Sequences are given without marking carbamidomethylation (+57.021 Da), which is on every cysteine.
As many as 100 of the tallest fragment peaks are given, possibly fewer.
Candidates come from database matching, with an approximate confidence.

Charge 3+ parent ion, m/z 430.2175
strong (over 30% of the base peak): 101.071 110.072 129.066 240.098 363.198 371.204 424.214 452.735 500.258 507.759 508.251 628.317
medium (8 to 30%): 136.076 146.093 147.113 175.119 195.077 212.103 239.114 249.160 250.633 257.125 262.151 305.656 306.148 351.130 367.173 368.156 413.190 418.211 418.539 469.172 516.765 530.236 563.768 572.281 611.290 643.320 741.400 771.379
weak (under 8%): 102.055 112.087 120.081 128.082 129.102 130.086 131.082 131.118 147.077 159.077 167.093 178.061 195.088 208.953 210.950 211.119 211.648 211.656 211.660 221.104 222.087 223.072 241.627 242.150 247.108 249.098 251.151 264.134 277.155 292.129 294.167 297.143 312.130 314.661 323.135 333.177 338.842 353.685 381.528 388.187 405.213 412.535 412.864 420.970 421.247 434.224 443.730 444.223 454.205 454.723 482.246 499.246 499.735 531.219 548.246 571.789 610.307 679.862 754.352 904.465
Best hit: QQQYLQHTSR
Confidence: very strong, 99%
Other possibilities: none
Modified residues: none
Elemental formula: C54H85N19O18
Theoretical neutral mass: 1287.6320 Da
Matched intensity: 71%
Source protein: Polypeptide N-acetylgalactosaminyltransferase 15 (GALNT15, Q8N3T1)
Organism: Homo sapiens
Measured neutral mass: 1287.631 Da
Assignments: 101.071 (a1+), 110.072 (imm(H)), 112.087 (imm(R-NH3)), 136.076 (imm(Y)), 175.119 (y1+), 239.114 (b2-H2O+), 240.098 (b2-NH3+), 241.627 (y4-H2O++), 242.150 (int LQ), 249.160 (int YL-CO), 250.633 (y4++), 257.125 (b2+), 262.151 (y2+), 264.134 (int QY-CO), 277.155 (int YL), 292.129 (int QY), 305.656 (y5-H2O++), 306.148 (y5-NH3++), 314.661 (y5++), 363.198 (y3+), 367.173 (b3-H2O+), 368.156 (b3-NH3+), 371.204 (y6++), 405.213 (int QYL), 424.214 (parent-H2O+++), 443.730 (y7-H2O++), 444.223 (y7-NH3++), 452.735 (y7++), 454.205 (int QHTS), 454.723 (b7-H2O++), 482.246 (y4-H2O+), 500.258 (y4+), 507.759 (y8-H2O++), 508.251 (y8-NH3++), 516.765 (y8++), 530.236 (b4-H2O+), 531.219 (b4-NH3+), 548.246 (b4+), 571.789 (y9-H2O++), 572.281 (y9-NH3++), 610.307 (y5-H2O+), 611.290 (y5-NH3+), 628.317 (y5+), 643.320 (b5-H2O+), 741.400 (y6+), 771.379 (b6-H2O+), 904.465 (y7+)

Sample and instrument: Derived from Homo sapiens. Enzyme used for proteolysis: trypsin. Fragmented by HCD.